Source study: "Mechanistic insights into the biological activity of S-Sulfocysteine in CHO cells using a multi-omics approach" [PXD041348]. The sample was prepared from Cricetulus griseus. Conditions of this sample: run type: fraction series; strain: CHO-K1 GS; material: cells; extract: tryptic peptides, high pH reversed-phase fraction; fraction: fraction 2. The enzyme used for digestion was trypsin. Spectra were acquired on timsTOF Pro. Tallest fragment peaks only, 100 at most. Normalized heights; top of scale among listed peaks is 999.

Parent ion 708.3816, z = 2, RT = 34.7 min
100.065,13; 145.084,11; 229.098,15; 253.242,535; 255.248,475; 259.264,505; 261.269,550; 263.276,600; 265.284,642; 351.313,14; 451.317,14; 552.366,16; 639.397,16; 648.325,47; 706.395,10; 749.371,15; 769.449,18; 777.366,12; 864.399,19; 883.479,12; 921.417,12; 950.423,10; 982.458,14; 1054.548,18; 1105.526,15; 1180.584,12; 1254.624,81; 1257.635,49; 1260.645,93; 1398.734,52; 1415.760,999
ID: (tmtpro)-GGNDESTK(tmtpro) (90%)
Mods: a TMTpro tag on the N-terminus and a TMTpro tag on K8; Molecular formula: C46[13C]14H100N12[15N]4O22; Calculated monoisotopic mass: 1414.7549 Da; Precursor mass error: -4.4 ppm; Intensity explained: 23%; Bond coverage: 4 of 7; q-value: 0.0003; From protein: Superoxide dismutase [Cu-Zn] (Sod1, A0A8C2MAH9); Organism: Cricetulus griseus; Observed mass: 1414.749 Da
What each peak is: y1+ at 451.317, y2+ at 552.366, y3+ at 639.397, b4+ at 648.325, b5+ at 777.366, b6+ at 864.399, a5+ at 749.371, precursor+ at 1415.760